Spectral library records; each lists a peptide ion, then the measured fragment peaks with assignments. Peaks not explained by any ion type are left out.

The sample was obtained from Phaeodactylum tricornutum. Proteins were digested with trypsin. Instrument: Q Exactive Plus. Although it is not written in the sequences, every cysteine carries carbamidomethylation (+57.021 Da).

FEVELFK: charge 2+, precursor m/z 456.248
72.0813 20 immonium V
84.0447 7 immonium E-H2O
84.0811 10 immonium K-NH3
86.0967 77 immonium L/I
102.0552 8 immonium E
120.0806 100 immonium F
129.1019 13 y1-H2O
130.0861 6 y1-NH3
147.1122 13 y1
201.1226 20 internal-EV-CO
211.1074 1 internal-EV-H2O
229.1174 13 internal-EV
243.1331 3 internal-EL
249.1224 21 a2
276.1697 1 y2-H2O
277.1167 7 b2
294.1797 13 y2
342.2003 6 internal-VEL
358.1594 4 internal-EVE
407.2644 4 y3
536.3047 3 y4
635.3738 9 y5
764.4111 4 y6
How sure: 99%